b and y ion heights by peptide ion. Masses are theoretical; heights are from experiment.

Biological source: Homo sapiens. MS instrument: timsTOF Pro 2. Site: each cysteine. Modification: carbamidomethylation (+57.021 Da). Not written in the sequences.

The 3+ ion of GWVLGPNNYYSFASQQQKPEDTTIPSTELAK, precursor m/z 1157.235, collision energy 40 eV
343.176 = 57 [b3]
456.261 = 88 [b4]
513.282 = 98 [b5]
561.324 = 43 [y5]
701.359 = 57 [y13^2]
745.409 = 43 [y7]
959.541 = 38 [y9]
1001.010 = 100 [y18^2]
1306.606 = 45 [b23^2]
1401.711 = 43 [y13]
1564.265 = 58 [y28^2]

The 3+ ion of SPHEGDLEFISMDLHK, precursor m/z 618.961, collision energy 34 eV
365.681 = 78 [y6^2]
422.223 = 100 [y7^2]
623.242 = 10 [b6]
643.323 = 100 [y5]
730.355 = 32 [y6]
736.326 = 56 [b7]
835.896 = 89 [y14^2]
843.439 = 93 [y7]
865.369 = 74 [b8]
990.508 = 28 [y8]
1012.437 = 25 [b9]

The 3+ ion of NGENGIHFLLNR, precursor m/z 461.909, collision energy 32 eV
289.162 = 39 [y2]
400.232 = 60 [y6^2]
402.246 = 37 [y3]
515.330 = 41 [y4]
662.398 = 100 [y5]
799.457 = 45 [y6]
969.563 = 17 [y8]

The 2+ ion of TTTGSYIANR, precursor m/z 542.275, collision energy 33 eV
289.162 = 30 [y2]
360.199 = 43 [y3]
448.204 = 40 [b5]
473.283 = 75 [y4]
636.346 = 100 [y5]
723.378 = 68 [y6]
724.351 = 21 [b7]
780.400 = 85 [y7]
881.448 = 29 [y8]
982.495 = 27 [y9]

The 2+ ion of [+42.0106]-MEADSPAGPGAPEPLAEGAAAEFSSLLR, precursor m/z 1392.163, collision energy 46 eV
374.138 = 97 [b3]
401.287 = 73 [y3]
488.319 = 96 [y4]
575.351 = 99 [y5]
576.197 = 96 [b5]
673.250 = 99 [b6]
722.420 = 28 [y6]
744.287 = 75 [b7]
801.308 = 60 [b8]
851.462 = 61 [y7]
922.499 = 84 [y8]
955.383 = 64 [b10]
993.536 = 79 [y9]
1026.420 = 61 [b11]
1121.595 = 93 [y11]
1123.472 = 56 [b12]
1252.515 = 77 [b13]
1321.675 = 100 [y13]
1531.812 = 15 [y15]

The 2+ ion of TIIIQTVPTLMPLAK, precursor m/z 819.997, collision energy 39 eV
215.139 = 56 [b2]
328.223 = 38 [b3]
428.287 = 6 [y4]
441.307 = 27 [b4]
559.327 = 30 [y5]
569.366 = 48 [b5]
670.413 = 54 [b6]
769.482 = 20 [b7]
870.512 = 100 [y8]
969.580 = 21 [y9]
1070.628 = 18 [y10]
1198.686 = 33 [y11]
1311.771 = 12 [y12]

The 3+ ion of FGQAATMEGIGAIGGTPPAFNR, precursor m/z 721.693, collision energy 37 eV
302.664 = 25 [y5^2]
333.156 = 25 [b3]
351.190 = 44 [y6^2]
404.193 = 13 [b4]
430.225 = 15 [y8^2]
436.230 = 12 [y3]
475.230 = 18 [b5]
507.267 = 24 [y4]
576.278 = 23 [b6]
604.320 = 28 [y5]
701.373 = 100 [y6]
707.318 = 4 [b7]
802.421 = 52 [y7]
836.361 = 20 [b8]
859.442 = 15 [y8]
893.382 = 18 [b9]
916.464 = 80 [y9]
1006.466 = 18 [b10]
1029.548 = 16 [y10]
1063.488 = 40 [b11]
1100.585 = 21 [y11]
1134.525 = 10 [b12]
1157.606 = 3 [y12]
1462.699 = 18 [b16]